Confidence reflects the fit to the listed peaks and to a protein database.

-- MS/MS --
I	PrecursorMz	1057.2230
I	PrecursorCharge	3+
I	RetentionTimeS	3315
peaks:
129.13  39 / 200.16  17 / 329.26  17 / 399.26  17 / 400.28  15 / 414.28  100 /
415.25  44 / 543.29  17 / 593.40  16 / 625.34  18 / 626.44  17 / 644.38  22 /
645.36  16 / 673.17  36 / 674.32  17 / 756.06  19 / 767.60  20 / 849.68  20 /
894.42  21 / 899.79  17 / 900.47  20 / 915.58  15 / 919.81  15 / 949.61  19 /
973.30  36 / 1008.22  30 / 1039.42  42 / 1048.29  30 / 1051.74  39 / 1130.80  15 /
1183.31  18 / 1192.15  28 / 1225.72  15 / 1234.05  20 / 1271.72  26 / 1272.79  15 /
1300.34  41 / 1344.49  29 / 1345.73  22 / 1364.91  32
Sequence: AKEIESEEQNLVTKGPAPLGTFQVTTPQR selected as M+1
Probability correct: 0.50
Other possibilities: AKEIESEEQNLVTKGPAPLGTFQ[Deamidated]VTTPQR, probability 0.20; AKEIESEEQ[Deamidated]NLVTKGPAPLGTFQVTTPQR, probability 0.05
Measured neutral mass: 3168.647 Da (M+1 peak)
What each peak is for the first candidate: y(12) 1344.49 | y(16)++ 849.68 | y(17)++ 900.47 | y(18)++ 949.61 | b(2) 200.16 | b(3) 329.26 | b(11) 1271.72 | b(23)-H2O++ 1225.72 | a(4) 414.28 | a(5) 543.29 | y(12)++ or b(19)-H2O+++ 673.17 | b(11) M+1 1272.79

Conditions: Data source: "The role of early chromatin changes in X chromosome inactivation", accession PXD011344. The sample is from Mus musculus. The sample: strain: TX1072 female embryonic stem cell line or derived clone; material: embryonic stem cell nuclear extract; extract: anti-FLAG immunoprecipitation, on-bead digest. Peptides were generated by digestion with trypsin. Mass spectrometer: Orbitrap Fusion. Fragmentation method: HCD. The fragment scans are low resolution (about ±0.5 m/z).